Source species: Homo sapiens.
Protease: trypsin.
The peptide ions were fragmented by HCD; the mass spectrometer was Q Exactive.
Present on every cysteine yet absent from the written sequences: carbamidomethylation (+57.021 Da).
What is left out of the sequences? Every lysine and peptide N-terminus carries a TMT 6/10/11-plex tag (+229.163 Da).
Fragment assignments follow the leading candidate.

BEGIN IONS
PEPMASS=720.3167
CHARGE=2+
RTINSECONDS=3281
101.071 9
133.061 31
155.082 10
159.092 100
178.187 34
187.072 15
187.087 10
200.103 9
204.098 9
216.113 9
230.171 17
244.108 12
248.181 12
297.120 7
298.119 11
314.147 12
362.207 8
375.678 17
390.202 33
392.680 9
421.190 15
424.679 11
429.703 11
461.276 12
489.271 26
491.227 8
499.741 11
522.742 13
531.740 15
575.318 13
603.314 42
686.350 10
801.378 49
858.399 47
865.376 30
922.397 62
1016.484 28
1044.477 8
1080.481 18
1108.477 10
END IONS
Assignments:
133.061  y1 +N
204.098  y2 +A
390.202  b1 +C
489.271  b2 +V
603.314  b3 +N
865.376  b5 +M[Oxidation]D
922.397  b6 +G
1108.477  b7 +W
187.072  y2-NH3
314.147  y3-H2O
686.350  b4-CH4SO
801.378  b5-CH4SO
858.399  b6-CH4SO
1044.477  b7-CH4SO
362.207  a1
461.276  a2
575.318  a3
1080.481  a7
200.103  int. QA
216.113  int. GW-CO
244.108  int. GW
101.071  Imm-Q
159.092  Imm-W
230.171  intact tag
Sequence: CVNM[Oxidation]DGWQAN
Assignment confidence: 99%
Share of listed intensity explained: 73%
Protein match: S-adenosylhomocysteine hydrolase-like protein 1 (AHCYL1, O43865)
Protein positions: 215-224
Protein's organism: Homo sapiens
Order taken from the database: M4-D5